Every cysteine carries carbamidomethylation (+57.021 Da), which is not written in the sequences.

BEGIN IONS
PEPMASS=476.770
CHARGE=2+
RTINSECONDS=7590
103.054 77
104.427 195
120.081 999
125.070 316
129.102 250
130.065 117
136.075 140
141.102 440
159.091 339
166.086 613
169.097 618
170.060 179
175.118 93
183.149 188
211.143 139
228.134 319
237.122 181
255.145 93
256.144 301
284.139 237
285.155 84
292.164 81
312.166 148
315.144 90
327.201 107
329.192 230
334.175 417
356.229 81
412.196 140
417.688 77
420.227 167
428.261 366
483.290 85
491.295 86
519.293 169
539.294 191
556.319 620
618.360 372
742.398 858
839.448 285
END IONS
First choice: LPWQVGPR
Confidence: 99%
Other candidates: nothing close
Calculated monoisotopic mass: 951.5290 Da
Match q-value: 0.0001
Protein: Glycoside hydrolase, family 31 (L490_3987, A0ABR4RAW1)
Location: 396-403
Residues the ladder does not order: G6-P7
Fragment ions:
742.398  y6+
556.319  y5+
428.261  y4+
159.091  imm(W)
839.448  y7+
329.192  y3+
539.294  y5-NH3+
183.149  a2+
420.227  y7++
312.166  y3-NH3+
412.196  int PWQ
211.143  b2+
175.118  y1+
255.145  y2-NH3+
285.155  int QVG

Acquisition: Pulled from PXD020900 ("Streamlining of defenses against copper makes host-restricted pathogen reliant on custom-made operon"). Species sampled: Bordetella bronchiseptica. Proteolysis: trypsin. Analysis was carried out on Q Exactive.